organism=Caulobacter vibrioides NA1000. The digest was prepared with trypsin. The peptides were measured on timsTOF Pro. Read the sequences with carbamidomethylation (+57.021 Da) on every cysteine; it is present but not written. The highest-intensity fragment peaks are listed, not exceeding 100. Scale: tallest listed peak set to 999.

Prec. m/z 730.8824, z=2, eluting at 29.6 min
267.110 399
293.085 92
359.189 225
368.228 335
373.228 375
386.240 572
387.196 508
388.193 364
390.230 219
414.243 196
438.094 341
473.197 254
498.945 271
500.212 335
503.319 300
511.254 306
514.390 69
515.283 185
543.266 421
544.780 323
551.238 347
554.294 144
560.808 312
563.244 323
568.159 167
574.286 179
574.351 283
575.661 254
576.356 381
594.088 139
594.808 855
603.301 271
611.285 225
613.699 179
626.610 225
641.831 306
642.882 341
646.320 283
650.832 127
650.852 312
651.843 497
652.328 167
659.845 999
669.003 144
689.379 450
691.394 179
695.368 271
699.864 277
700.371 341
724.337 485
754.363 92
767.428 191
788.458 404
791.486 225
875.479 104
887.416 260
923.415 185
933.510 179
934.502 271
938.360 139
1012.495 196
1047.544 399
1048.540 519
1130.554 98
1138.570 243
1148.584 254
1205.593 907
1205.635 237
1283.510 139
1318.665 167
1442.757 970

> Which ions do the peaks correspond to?
390.230 -> y4; 503.319 -> y5; 574.351 -> y6; 689.379 -> y7; 788.458 -> y8; 875.479 -> y9; 1047.544 -> y11; 1148.584 -> y12; 1205.593 -> y13; 603.301 -> y13²⁺; 1318.665 -> y14; 659.845 -> y14²⁺; 695.368 -> y15²⁺; 887.416 -> b10; 1130.554 -> y12-H2O; 650.832 -> y14-H2O²⁺; 511.254 -> b6-H2O; 754.363 -> b9-H2O; 1048.540 -> y11 isotope

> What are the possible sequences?
AALGTDGSVDAITAAK - 99%

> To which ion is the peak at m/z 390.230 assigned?
The annotation at m/z 390.230 is y4, which stands for the last 4 residues (TAAK), charge 1+.

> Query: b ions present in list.
b10.